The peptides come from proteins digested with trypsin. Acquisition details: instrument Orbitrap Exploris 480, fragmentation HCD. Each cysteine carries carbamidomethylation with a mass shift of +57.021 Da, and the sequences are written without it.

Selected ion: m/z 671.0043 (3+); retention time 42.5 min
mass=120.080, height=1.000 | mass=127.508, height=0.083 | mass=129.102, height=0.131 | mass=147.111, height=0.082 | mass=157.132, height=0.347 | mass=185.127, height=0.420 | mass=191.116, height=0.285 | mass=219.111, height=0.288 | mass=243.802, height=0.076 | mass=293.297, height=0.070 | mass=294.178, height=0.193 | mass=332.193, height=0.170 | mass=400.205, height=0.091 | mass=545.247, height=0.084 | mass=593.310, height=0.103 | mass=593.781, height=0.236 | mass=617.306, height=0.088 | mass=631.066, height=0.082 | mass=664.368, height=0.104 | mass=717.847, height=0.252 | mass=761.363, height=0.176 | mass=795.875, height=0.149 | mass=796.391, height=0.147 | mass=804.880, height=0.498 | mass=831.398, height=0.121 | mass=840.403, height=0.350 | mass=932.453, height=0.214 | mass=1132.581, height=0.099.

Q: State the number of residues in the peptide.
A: Length: 20 residues.

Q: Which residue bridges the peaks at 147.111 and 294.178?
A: The gap comes to 147.067. The residue that fits is phenylalanine (F), residue mass 147.068.

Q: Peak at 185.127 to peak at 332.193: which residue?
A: It works out to 147.066, which fits phenylalanine (F) (residue mass 147.068).

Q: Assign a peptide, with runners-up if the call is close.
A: LAFASSGSGTSIHMAGELFK (prob. 0.99)

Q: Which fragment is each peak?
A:
imm. F	120.08
y1-H2O	129.10
y1	147.11
a2	157.13
b2	185.13
int(AF-CO)	191.12
int(AF)	219.11
y2	294.18
b3	332.19
y11 2+	617.31
y6	664.37
y14 2+	717.85
y15 2+	761.36
y16-H2O 2+	795.88
y16 2+	804.88
y17-H2O 2+	831.40
y17 2+	840.40
y8	932.45
y10	1132.58

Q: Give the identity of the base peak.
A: Identity of m/z 120.080: imm. F - the immonium ion of phenylalanine.

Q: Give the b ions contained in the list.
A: b2 and b3.